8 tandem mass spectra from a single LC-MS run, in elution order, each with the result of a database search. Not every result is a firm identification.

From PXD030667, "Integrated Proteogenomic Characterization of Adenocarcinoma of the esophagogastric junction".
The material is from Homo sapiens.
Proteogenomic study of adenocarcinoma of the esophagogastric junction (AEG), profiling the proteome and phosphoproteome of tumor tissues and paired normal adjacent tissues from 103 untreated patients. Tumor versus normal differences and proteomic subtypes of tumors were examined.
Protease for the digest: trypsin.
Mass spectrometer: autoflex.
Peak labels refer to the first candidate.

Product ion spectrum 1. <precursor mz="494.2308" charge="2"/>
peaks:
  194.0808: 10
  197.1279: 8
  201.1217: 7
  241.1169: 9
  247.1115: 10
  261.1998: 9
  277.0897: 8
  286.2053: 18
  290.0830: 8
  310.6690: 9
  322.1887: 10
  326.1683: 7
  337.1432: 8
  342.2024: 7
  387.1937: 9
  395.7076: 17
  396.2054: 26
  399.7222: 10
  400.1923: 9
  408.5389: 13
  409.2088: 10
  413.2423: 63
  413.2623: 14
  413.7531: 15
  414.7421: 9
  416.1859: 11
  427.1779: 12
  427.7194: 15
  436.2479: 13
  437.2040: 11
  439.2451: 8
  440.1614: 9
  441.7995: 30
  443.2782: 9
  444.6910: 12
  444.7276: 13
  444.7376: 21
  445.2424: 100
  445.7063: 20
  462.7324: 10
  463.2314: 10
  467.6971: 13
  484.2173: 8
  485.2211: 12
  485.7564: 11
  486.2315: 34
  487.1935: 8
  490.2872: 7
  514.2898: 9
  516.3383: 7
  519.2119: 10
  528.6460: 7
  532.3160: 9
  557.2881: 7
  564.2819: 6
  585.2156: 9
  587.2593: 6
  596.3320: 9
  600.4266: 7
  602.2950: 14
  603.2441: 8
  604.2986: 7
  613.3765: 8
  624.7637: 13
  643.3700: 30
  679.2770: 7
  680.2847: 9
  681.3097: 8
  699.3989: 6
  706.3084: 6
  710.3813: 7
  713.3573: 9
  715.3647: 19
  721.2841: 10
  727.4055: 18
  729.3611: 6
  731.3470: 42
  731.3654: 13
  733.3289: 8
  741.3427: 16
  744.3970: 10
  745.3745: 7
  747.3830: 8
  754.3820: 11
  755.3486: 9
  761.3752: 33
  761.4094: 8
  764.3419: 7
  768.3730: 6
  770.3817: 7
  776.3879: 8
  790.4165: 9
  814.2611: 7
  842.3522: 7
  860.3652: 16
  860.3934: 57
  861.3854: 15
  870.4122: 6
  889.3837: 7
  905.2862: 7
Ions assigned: 484.2173 y4, 741.3427 y6 +EK, 444.6910 y7²⁺ +M[+15.9949], 247.1115 b2 +VM[+15.9949], 643.3700 y6-H3PO4, 322.1887 y6-H3PO4²⁺, 790.4165 y7-H3PO4, 395.7076 y7-H3PO4²⁺, 486.2315 b4-H2O, 445.2424 prec-H3PO4²⁺, 485.2211 prec-H2O²⁺
Interpretation: VM[+15.9949]EKGS[+79.9663]LK (good, 90%)
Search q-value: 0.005

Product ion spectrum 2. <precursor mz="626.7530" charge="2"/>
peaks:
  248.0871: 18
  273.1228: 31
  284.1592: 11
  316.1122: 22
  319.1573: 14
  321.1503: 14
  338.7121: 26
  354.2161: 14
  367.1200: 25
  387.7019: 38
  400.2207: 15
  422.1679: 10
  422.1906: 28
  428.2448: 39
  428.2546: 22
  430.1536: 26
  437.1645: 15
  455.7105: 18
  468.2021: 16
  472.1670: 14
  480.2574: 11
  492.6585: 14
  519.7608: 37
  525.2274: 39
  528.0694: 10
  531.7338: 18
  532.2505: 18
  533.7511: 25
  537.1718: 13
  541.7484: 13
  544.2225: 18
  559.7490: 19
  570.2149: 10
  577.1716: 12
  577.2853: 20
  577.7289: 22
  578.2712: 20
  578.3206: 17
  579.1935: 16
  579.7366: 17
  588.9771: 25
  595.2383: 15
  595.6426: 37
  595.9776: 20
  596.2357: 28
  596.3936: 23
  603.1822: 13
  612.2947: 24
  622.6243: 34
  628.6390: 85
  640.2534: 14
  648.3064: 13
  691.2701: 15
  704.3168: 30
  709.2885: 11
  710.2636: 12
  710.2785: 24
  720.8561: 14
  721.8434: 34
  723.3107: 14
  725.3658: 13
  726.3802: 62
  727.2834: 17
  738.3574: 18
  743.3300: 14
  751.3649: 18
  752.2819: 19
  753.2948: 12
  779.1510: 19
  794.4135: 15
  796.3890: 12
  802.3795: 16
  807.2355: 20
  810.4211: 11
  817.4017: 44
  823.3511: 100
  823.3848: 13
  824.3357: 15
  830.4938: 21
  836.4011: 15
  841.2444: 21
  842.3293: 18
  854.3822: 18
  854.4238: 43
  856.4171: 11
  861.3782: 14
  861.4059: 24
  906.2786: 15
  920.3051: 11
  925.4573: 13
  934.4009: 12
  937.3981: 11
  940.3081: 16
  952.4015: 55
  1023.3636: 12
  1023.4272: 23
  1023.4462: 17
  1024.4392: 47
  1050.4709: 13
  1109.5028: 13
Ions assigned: 428.2546 y4, 595.2383 y5 +S[+79.9663], 710.2785 y6 +D, 823.3511 y7 +L, 952.4015 y8 +E, 1023.4462 y9 +A, 430.1536 b4, 612.2947 y6-H3PO4, 854.4238 y8-H3PO4, 934.4009 y8-H2O, 925.4573 y9-H3PO4, 525.2274 b5-H2O, 640.2534 b6-H2O, 727.2834 b7-H3PO4, 824.3357 b8-H3PO4, 273.1228 a3, 316.1122 int. DAE
Interpretation: NDAELDS[+79.9663]PPSK (good, 95%)
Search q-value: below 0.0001

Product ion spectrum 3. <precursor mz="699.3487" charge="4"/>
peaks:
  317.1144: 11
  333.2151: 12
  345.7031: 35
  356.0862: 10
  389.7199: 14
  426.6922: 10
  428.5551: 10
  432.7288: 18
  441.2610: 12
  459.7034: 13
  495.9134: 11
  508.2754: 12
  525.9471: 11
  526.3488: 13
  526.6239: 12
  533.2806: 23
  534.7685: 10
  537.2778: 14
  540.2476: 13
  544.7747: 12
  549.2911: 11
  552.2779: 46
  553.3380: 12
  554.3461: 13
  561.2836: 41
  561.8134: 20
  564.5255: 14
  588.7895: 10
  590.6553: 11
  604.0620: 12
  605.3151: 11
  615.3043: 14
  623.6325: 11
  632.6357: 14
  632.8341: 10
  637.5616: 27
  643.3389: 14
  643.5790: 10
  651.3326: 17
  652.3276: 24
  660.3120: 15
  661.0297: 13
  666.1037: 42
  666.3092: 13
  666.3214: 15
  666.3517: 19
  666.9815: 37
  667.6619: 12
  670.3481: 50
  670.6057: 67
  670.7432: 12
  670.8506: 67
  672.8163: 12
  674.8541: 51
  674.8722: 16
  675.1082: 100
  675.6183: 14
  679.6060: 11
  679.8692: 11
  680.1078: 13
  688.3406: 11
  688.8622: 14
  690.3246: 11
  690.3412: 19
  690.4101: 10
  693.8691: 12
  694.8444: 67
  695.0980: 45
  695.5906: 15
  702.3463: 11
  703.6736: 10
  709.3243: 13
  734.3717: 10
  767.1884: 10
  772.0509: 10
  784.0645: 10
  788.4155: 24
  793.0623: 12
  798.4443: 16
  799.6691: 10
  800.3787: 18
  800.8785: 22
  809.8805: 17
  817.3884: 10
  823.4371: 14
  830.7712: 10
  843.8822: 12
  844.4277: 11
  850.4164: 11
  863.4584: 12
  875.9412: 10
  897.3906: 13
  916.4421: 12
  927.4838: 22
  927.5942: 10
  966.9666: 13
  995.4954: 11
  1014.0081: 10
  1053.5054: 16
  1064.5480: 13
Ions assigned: 798.4443 y8, 927.4838 y9 +E, 1064.5480 y10 +H, 632.8341 y12²⁺ +SI, 788.4155 y15²⁺ +PTI, 525.9471 y15³⁺, 702.3463 y20³⁺, 553.3380 b5, 690.4101 b6 +H, 345.7031 b6²⁺, 709.3243 b13²⁺, 666.3214 b18³⁺, 561.2836 b11-H3PO4²⁺, 800.3787 b15-H2O²⁺, 800.8785 b15-NH3²⁺, 674.8541 prec-H3PO4⁴⁺, 694.8444 prec-H2O⁴⁺, 695.0980 prec-NH3⁴⁺, 356.0862 int. TSS[+79.9663], 675.1082 prec-H3PO4⁴⁺ M+1
Interpretation: SVRPIHSSTSS[+79.9663]PTISIHEVGHTGVTK (tentative, 45%); else SVRPIHS[+79.9663]STSSPTISIHEVGHTGVTK (speculative, 15%); else SVRPIHSSTS[+79.9663]SPTISIHEVGHTGVTK (speculative, 10%); else SVRPIHSS[+79.9663]TSSPTISIHEVGHTGVTK (speculative, 10%); else anything else (speculative, 20%)

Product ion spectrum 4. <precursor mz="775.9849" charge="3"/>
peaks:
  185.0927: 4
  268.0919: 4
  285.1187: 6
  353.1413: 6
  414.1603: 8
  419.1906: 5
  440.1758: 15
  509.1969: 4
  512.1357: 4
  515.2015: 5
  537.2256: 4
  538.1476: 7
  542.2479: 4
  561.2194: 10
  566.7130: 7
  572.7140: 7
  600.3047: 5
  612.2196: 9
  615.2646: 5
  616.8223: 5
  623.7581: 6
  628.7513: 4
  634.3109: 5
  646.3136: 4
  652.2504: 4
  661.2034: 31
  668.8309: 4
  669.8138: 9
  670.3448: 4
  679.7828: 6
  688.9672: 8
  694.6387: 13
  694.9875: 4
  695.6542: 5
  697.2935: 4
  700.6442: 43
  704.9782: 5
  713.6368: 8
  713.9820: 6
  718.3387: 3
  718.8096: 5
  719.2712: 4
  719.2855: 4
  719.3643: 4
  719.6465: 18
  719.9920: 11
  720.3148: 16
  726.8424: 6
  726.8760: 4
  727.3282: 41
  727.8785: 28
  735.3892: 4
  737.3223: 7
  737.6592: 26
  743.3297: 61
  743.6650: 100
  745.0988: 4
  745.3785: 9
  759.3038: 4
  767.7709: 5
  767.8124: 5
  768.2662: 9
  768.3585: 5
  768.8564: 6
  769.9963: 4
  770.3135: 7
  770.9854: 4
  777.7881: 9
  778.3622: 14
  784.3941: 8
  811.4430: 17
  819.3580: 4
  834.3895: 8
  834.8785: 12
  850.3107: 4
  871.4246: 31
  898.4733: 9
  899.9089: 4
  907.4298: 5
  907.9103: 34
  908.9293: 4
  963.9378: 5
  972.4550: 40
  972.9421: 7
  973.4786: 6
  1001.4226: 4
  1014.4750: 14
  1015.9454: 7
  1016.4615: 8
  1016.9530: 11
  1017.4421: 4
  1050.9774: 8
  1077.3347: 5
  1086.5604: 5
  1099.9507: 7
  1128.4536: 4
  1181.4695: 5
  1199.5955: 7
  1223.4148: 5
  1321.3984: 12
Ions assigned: 670.3448 y6, 784.3941 y7 +N, 871.4246 y8 +S, 1199.5955 y11 +NLT, 600.3047 y11²⁺, 668.8309 y12²⁺ +H, 834.3895 y15²⁺ +DSE, 907.9103 y16²⁺ +F, 972.4550 y17²⁺ +E, 1015.9454 y18²⁺ +S, 512.1357 b5, 768.3585 y14-NH3²⁺, 963.9378 y17-NH3²⁺, 285.1187 b4-H3PO4, 414.1603 b5-H3PO4, 561.2194 b6-H3PO4, 515.2015 b10-H3PO4²⁺, 1223.4148 b11-H2O, 628.7513 b12-H3PO4²⁺, 719.2712 b13-H2O²⁺, 743.3297 prec-H3PO4³⁺, 769.9963 prec-H2O³⁺, 770.3135 prec-NH3³⁺, 743.6650 prec-H3PO4³⁺ M+1, 768.8564 y14-NH3²⁺ M+1
Interpretation: AGS[+79.9663]SEFDSEHNLTSNEGHSLK (fair, 70%); else AGSS[+79.9663]EFDSEHNLTSNEGHSLK (speculative, 30%)

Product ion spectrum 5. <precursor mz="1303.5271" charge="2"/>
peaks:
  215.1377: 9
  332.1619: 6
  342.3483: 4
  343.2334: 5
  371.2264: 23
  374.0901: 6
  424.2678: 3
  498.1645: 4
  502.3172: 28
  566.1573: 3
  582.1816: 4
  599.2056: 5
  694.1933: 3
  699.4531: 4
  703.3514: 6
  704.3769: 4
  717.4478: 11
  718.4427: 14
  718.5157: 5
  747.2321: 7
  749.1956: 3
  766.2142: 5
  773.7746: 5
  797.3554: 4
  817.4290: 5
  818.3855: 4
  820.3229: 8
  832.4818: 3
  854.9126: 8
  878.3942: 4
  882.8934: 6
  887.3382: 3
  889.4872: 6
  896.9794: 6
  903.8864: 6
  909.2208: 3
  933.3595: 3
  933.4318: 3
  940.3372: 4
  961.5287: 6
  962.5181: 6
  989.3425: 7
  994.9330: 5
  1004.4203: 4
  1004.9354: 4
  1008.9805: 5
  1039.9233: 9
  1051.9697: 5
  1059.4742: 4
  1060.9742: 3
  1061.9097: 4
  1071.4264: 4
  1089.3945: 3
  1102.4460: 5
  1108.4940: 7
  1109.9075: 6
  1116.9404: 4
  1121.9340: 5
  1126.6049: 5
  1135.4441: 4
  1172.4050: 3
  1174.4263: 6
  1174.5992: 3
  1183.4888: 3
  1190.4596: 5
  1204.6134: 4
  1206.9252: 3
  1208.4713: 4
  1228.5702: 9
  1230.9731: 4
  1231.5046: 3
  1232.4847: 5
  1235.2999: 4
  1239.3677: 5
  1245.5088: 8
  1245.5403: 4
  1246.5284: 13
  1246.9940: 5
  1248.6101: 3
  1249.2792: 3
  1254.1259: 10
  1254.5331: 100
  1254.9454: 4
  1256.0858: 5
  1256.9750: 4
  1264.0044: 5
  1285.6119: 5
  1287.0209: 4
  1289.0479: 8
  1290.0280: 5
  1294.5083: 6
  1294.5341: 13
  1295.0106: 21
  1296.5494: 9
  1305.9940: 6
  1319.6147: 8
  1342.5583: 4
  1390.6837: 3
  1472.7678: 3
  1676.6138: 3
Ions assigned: 502.3172 y4, 717.4478 y6 +SK, 832.4818 y7 +D, 961.5287 y8 +E, 1204.6134 y10 +NE, 1319.6147 y11 +D, 1004.4203 y16²⁺, 599.2056 b6, 371.2264 y3-H2O, 699.4531 y6-H2O, 582.1816 b6-NH3, 940.3372 b9-NH3, 1676.6138 b15-H3PO4, 1254.5331 prec-H3PO4²⁺, 1294.5341 prec-H2O²⁺, 1295.0106 prec-NH3²⁺
Interpretation: [-17.0265]-QNGSNDSDRYS[+79.9663]DNEEDSKIELK (fair, 75%); else [-17.0265]-QNGSNDS[+79.9663]DRYSDNEEDSKIELK (speculative, 10%); else anything else (speculative, 15%)

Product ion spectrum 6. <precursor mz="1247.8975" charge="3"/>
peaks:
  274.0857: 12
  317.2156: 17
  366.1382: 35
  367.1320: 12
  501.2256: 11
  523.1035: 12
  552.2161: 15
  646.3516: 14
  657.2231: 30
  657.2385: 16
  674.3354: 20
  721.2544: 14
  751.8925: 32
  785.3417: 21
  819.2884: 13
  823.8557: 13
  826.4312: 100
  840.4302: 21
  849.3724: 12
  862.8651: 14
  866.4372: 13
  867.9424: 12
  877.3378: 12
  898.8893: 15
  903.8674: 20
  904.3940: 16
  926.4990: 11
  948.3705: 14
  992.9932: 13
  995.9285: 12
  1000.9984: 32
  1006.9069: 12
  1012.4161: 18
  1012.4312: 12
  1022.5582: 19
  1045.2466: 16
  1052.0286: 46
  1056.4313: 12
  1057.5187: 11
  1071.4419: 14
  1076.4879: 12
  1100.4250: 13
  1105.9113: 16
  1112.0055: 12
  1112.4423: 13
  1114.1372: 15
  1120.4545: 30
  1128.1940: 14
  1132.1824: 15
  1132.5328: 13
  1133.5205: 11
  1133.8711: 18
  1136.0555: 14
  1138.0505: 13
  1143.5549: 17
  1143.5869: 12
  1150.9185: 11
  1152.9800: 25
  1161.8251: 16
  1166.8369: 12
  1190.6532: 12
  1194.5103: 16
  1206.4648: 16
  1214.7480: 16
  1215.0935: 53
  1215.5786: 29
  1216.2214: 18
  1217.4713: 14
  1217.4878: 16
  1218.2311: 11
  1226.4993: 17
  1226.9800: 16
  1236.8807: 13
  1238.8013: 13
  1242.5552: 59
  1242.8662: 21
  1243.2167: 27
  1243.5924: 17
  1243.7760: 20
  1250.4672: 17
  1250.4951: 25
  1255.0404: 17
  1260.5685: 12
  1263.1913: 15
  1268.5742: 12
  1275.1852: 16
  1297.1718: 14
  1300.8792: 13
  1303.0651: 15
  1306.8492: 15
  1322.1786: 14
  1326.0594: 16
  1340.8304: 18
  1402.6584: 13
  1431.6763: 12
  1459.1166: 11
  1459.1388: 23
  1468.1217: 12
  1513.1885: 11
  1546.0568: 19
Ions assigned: 317.2156 y3 +GIK, 826.4312 y8, 1022.5582 y10 +PV, 1190.6532 y12 +PA, 646.3516 y13²⁺ +T, 751.8925 y15²⁺ +PN, 866.4372 y17²⁺ +TQ, 1000.9984 y20²⁺ +PGD, 1143.5549 y23²⁺ +PST, 948.3705 b18²⁺, 1056.4313 b20²⁺ +DT, 1120.4545 b21²⁺ +Q, 1217.4878 b23-NH3²⁺
Interpretation: MSQPGS[+79.9663]PS[+79.9663]PKTPTPSTPGDTQPNTPAPVPPAEDGIK (speculative, 20%); else MSQPGSPS[+79.9663]PKT[+79.9663]PTPSTPGDTQPNTPAPVPPAEDGIK (speculative, 10%); else MSQPGS[+79.9663]PSPKT[+79.9663]PTPSTPGDTQPNTPAPVPPAEDGIK (speculative, 10%); else MSQPGSPS[+79.9663]PKTPT[+79.9663]PSTPGDTQPNTPAPVPPAEDGIK (speculative, 5%); else anything else (tentative, 55%)

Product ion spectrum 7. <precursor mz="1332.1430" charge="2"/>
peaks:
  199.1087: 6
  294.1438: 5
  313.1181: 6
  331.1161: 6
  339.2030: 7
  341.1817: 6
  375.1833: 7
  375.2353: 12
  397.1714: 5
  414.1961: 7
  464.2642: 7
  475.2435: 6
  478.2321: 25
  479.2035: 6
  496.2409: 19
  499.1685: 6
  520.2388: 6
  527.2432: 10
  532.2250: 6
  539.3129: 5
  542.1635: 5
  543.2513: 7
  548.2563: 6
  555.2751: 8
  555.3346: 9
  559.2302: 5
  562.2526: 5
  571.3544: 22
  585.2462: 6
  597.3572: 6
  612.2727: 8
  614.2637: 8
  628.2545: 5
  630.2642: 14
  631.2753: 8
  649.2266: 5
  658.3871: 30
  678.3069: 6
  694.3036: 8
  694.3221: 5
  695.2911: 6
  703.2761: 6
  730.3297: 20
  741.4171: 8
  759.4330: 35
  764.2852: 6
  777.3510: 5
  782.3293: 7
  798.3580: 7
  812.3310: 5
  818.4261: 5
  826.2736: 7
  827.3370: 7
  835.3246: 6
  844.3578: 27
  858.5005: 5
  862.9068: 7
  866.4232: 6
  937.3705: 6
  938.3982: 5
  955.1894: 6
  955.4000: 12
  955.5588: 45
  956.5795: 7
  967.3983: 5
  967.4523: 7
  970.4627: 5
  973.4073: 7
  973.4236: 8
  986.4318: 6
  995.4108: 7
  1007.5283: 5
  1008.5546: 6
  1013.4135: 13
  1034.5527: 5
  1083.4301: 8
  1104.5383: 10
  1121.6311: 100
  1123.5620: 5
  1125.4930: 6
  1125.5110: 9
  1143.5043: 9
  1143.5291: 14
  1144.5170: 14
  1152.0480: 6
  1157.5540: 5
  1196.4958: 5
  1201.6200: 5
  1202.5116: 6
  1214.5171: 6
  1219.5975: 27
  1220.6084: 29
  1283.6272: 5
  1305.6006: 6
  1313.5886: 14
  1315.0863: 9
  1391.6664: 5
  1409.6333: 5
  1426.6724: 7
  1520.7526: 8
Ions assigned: 375.2353 y3 +LSR, 571.3544 y5 +PV, 658.3871 y6 +S, 759.4330 y7 +T, 858.5005 y8 +V, 955.5588 y9 +P, 1219.5975 y11 +PS[+79.9663], 1520.7526 y14 +STI, 730.3297 b7, 844.3578 b8 +N, 973.4073 b9 +E, 1143.5043 b11 +GI, 741.4171 y7-H2O, 1104.5383 y10-H2O, 1121.6311 y11-H3PO4, 1201.6200 y11-H2O, 397.1714 b4-H2O, 496.2409 b5-H2O, 827.3370 b8-NH3, 955.4000 b9-H2O, 1013.4135 b10-NH3, 1125.5110 b11-H2O, 1313.5886 b13-H2O, 1426.6724 b14-H2O, 199.1087 a2, 375.1833 int. TSVS, 414.1961 int. NEGI, 1220.6084 y11 M+1
Interpretation: EPTSVSENEGISTIPS[+79.9663]PVTSPVLSR (good, 90%)
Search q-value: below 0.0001

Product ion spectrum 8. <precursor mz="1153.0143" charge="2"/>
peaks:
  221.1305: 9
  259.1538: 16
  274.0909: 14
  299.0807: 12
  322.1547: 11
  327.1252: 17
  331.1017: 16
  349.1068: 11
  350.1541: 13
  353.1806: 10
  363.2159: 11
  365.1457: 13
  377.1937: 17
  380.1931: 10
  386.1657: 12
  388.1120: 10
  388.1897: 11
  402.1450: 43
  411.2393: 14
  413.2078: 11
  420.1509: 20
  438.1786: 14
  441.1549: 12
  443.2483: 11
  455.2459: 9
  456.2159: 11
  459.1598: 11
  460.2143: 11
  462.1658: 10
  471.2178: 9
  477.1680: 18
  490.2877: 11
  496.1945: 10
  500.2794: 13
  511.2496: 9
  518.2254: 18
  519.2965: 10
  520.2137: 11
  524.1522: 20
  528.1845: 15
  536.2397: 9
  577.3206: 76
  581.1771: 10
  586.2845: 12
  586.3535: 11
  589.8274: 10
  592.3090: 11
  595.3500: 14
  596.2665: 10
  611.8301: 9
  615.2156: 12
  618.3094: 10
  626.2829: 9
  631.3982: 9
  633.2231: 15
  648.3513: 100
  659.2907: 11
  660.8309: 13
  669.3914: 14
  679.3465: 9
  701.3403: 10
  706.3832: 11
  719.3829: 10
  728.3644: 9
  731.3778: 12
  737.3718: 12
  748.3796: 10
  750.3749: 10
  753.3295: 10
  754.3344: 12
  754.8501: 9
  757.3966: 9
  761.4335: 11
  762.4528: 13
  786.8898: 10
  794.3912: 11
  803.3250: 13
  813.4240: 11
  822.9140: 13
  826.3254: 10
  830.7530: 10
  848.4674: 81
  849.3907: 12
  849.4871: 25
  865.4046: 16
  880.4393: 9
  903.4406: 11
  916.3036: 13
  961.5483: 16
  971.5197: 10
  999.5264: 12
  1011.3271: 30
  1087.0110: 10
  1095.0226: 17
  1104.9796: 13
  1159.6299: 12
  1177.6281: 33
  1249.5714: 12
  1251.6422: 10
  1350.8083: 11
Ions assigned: 490.2877 y4, 577.3206 y5 +S, 648.3513 y6 +A, 761.4335 y7 +L, 848.4674 y8 +S, 961.5483 y9 +L, 1177.6281 y11 +SE, 420.1509 b4, 477.1680 b5 +G, 331.1017 b3-H2O, 402.1450 b4-H2O, 459.1598 b5-H2O, 633.2231 b7-H3PO4, 1011.3271 b10-H2O, 443.2483 int. ELSL
Interpretation: C[+57.0215]STAGSS[+79.9663]PNSVSELSLASLTEK (fair, 75%); else C[+57.0215]STAGS[+79.9663]SPNSVSELSLASLTEK (speculative, 10%); else C[+57.0215]STAGSSPNS[+79.9663]VSELSLASLTEK (speculative, 5%)